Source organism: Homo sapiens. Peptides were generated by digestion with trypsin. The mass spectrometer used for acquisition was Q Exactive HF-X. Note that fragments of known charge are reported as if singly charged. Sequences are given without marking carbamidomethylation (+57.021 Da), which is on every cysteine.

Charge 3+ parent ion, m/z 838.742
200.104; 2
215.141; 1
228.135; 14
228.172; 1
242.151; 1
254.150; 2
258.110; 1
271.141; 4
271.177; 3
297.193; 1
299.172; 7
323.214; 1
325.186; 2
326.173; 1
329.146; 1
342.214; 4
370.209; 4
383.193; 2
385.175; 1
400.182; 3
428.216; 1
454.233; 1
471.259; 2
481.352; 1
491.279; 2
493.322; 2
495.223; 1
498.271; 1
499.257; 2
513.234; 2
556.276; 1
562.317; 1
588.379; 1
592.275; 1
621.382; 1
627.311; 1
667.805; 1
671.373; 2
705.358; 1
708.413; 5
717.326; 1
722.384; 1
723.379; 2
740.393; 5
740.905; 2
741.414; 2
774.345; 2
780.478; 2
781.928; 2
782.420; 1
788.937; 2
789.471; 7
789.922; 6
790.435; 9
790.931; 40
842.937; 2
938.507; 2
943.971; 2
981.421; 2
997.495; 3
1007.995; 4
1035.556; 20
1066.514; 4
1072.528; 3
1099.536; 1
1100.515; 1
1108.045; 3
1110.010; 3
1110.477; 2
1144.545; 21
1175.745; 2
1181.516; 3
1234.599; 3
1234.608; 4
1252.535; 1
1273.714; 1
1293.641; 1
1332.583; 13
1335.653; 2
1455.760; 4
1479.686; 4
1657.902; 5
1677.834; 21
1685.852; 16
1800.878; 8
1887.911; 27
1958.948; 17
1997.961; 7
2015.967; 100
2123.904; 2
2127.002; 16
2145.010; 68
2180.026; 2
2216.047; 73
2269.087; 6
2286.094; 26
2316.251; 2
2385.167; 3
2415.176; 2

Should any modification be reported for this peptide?
Yes, a heavy SILAC label on R13 and a heavy SILAC label on R25.

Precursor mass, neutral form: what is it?
2513.204 Da, calculated as (m/z − 1.00728) × 3.

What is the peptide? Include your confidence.
GAVAAEGASDTER[Label:13C(6)]EEPTESQGLAAR[Label:13C(6)]
ID confidence: confident, 99%

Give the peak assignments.
- y3, 323.214
- y5, 493.322
- y6, 621.382
- y7, 708.413
- y9, 938.507
- y10, 1035.556
- y12, 1293.641
- y13, 1455.760
- y15, 1685.852
- y16, 1800.878
- y17, 1887.911
- y18, 1958.948
- y19, 2015.967
- y20, 2145.010
- y21, 2216.047
- b3, 228.135
- b4, 299.172
- b5, 370.209
- b6, 499.257
- b7, 556.276
- b8, 627.311
- y19-H2O, 1997.961
- y20-H2O, 2127.002
- y22-H2O, 2269.087
- a4, 271.177
- a5, 342.214
- a6, 471.259
- internal AVA, 242.151
- internal AEG, 258.110
- internal AAEG, 329.146

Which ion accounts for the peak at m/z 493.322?
m/z 493.322 is identified as y5, representing the last 5 residues (GLAAR), charge 1+.

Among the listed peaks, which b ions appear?
b3, b4, b5, b6, b7 and b8.

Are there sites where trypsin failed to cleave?
It has none.

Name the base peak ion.
m/z 2015.967: y19, the last 19 residues (GASDTEREEPTESQGLAAR), charge 1+.